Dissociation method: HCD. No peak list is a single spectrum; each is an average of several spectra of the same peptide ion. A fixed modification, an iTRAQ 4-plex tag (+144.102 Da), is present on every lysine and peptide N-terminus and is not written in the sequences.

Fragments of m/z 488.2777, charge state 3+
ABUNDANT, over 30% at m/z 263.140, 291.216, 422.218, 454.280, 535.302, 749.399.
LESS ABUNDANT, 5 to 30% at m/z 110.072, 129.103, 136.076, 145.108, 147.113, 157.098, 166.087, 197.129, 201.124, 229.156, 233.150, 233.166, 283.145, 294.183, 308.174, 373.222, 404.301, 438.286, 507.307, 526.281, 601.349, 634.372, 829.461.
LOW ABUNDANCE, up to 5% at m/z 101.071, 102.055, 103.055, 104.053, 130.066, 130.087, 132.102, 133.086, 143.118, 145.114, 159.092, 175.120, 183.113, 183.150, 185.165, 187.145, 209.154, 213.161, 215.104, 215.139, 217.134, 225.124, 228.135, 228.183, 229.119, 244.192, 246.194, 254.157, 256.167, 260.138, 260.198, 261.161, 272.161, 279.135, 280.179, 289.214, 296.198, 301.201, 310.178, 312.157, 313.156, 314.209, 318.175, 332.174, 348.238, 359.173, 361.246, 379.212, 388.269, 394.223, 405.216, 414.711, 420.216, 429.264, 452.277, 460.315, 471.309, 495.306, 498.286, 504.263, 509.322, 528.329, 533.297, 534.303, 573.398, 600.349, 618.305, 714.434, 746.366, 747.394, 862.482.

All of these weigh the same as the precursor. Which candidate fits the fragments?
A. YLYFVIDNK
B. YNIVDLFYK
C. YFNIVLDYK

Option B, YNIVDLFYK.

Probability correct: 0.99
Marked peaks: 136.076 -> Imm-Y, 145.108 -> whole tag, 185.165 -> int. IV-CO, 201.124 -> int. DL-CO, 213.161 -> int. IV, 215.104 -> int. VD, 228.135 -> int. NI, 229.119 -> int. DL, 233.166 -> int. LF-CO, 261.161 -> int. LF, 280.179 -> a1, 291.216 -> y1, 308.174 -> b1, 310.178 -> y6^3, 394.223 -> a2, 422.218 -> b2, 454.280 -> y2, 507.307 -> a3, 535.302 -> b3, 601.349 -> y3, 634.372 -> b4, 714.434 -> y4, 749.399 -> b5, 829.461 -> y5, 862.482 -> b6